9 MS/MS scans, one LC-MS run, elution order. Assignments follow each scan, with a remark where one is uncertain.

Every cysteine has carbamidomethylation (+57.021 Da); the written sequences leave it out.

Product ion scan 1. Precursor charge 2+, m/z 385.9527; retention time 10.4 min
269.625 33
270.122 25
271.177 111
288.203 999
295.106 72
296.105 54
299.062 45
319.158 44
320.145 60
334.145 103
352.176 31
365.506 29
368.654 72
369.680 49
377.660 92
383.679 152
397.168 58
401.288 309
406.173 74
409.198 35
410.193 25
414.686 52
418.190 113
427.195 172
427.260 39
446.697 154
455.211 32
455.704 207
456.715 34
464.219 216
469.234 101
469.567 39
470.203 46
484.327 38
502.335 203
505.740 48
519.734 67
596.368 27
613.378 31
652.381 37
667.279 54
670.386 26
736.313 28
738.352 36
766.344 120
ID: no reliable match
Observed mass: 769.891 Da

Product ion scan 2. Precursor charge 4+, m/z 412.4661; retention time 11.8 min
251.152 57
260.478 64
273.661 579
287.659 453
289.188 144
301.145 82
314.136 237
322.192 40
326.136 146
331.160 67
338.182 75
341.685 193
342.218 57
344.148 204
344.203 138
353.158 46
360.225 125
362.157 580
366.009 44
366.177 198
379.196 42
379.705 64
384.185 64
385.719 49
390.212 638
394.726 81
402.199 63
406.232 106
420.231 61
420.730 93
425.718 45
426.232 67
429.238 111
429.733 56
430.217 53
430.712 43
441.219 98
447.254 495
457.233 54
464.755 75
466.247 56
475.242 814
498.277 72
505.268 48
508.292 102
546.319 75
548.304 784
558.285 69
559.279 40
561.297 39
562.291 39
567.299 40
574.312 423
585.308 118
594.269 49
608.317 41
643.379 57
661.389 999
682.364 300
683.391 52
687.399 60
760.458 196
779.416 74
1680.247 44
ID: GAKPPGMTGAPPSSVHR (90%)
Formula: C70H115N23O21S
Mass error: -0.3 ppm
Bond coverage: 5 of 16
From protein: General secretory system II protein E, N-terminal domain protein (MXAN_2924, Q1D888)
Protein positions: 841-857
Organism: Myxococcus xanthus
Observed mass: 1645.835 Da
Identified fragments:
260.478 y7+++
341.685 y6++
390.212 y7++
425.718 b10-H2O++
498.277 y4
508.292 b6
567.299 y5-H2O
585.308 y5
682.364 y6
779.416 y7
Another precursor seems to contribute: HSHLVLTSAAAK, charge 3, m/z 412.23; its peaks: y3 289.188, y4 360.225, b3 362.157, y5 447.254, b4 475.242, y6 548.304, b5 574.312, y7 661.389, y8 760.458

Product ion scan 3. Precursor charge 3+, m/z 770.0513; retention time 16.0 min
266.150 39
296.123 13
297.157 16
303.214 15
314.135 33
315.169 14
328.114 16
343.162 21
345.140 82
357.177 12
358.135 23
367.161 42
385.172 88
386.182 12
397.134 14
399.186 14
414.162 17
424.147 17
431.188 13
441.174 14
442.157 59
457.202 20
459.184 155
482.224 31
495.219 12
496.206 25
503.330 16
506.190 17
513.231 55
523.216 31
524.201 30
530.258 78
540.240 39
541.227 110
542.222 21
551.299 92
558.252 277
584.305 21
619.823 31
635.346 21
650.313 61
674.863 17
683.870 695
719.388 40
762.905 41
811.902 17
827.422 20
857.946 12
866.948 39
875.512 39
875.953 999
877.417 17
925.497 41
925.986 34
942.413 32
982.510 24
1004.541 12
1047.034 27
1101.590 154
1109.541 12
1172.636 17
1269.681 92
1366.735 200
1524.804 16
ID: unassigned
Observed mass: 2307.132 Da

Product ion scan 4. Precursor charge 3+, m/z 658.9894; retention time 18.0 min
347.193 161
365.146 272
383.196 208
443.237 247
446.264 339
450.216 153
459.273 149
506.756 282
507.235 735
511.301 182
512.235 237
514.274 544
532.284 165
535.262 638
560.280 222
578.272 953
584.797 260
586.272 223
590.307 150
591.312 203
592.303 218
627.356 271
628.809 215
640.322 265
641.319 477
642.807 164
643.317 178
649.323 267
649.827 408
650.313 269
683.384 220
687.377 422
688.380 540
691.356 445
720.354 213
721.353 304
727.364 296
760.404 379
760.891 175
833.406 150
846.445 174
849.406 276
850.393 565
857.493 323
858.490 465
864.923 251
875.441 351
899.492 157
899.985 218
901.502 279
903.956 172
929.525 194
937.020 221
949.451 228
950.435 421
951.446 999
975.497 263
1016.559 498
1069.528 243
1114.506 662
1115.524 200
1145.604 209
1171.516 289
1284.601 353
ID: no reliable match
Observed mass: 1973.946 Da

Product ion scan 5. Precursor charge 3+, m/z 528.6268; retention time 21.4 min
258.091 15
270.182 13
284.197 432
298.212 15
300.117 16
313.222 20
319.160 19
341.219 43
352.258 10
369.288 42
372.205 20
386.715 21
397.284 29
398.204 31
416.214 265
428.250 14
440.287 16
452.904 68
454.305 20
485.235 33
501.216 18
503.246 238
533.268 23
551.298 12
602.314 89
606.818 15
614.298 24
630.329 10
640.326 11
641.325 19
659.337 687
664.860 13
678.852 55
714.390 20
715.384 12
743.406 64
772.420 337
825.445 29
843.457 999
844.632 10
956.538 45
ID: GVVVQHQSLVNFTR (55%)
Observed mass: 1582.859 Da
Identified fragments:
551.298 y9++
606.818 y10-NH3++
664.860 y11++
714.390 y12++
Another precursor seems to contribute: VIALGVSPDGK, charge 2, m/z 528.31; its peaks: b3 284.197, y3 319.160, y4 416.214, b5 454.305, y5 503.246, y6 602.314, y7 659.337, y8 772.420, y9 843.457, y10 956.538

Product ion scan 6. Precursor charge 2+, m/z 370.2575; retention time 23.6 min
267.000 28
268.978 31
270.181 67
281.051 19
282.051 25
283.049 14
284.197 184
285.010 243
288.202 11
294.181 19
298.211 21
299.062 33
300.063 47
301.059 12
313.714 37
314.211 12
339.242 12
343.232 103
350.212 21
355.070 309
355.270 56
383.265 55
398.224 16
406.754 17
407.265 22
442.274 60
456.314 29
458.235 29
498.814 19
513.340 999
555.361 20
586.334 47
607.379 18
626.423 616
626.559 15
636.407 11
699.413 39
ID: ILGLVPK (50%)
Observed mass: 738.500 Da
Identified fragments:
270.181 internal-GLV
284.197 b3
313.714 y6++
343.232 y3
383.265 internal-LGLV
456.314 y4
513.340 y5
626.423 y6

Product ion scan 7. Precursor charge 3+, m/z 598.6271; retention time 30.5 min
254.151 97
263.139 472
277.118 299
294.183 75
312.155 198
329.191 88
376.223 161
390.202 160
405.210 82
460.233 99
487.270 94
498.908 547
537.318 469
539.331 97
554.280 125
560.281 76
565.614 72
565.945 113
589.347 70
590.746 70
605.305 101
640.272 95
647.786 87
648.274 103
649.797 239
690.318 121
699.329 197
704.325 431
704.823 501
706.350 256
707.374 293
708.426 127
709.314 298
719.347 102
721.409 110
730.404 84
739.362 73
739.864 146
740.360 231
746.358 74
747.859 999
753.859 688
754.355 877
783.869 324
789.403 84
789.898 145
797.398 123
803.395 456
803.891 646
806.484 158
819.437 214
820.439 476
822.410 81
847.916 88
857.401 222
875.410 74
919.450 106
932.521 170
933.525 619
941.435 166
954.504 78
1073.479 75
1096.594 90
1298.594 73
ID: no peptide assigned
Observed mass: 1792.859 Da
Part of the spectrum fits: VYLLTFEGPR, charge 2, m/z 597.83; its peaks: b2 263.139, y3 329.191, b3 376.223, y5 605.305, y6 706.350, y7 819.437, y8 932.521

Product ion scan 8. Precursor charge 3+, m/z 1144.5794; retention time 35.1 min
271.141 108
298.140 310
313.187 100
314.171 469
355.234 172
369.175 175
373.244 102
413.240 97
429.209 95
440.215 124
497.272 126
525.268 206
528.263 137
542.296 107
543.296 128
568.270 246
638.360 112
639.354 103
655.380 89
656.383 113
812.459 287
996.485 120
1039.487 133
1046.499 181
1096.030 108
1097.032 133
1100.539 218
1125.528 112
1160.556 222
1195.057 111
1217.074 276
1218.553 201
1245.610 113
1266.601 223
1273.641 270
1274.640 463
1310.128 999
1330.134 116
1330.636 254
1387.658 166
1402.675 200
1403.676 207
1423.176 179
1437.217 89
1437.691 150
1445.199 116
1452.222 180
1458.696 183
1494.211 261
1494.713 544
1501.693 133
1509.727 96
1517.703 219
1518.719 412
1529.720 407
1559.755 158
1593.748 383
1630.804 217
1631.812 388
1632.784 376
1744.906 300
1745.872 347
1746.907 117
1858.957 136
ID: none found
Observed mass: 3430.716 Da

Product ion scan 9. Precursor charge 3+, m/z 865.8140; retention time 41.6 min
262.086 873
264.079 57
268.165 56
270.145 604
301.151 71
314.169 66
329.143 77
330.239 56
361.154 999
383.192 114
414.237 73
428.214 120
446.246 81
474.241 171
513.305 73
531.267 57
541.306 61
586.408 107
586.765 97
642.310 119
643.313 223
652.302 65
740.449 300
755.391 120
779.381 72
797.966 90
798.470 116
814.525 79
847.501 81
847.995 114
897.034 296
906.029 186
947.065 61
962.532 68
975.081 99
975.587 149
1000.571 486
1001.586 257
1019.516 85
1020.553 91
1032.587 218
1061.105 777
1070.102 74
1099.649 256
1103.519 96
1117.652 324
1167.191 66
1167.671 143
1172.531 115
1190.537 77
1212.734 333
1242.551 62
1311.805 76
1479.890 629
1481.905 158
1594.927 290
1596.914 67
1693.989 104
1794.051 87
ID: no reliable match
Observed mass: 2594.420 Da

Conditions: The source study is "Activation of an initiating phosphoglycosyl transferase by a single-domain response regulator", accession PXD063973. Material from Myxococcus xanthus DK 1622 was analysed. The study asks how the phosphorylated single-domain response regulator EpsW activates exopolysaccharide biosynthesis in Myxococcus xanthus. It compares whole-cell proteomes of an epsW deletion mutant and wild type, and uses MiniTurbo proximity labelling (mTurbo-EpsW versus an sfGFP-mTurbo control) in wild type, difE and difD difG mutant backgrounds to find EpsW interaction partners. Experimental condition: strain: DK1622 background; material: cells. The peptides result from digestion with trypsin. Acquired on Orbitrap Exploris 480 with HCD.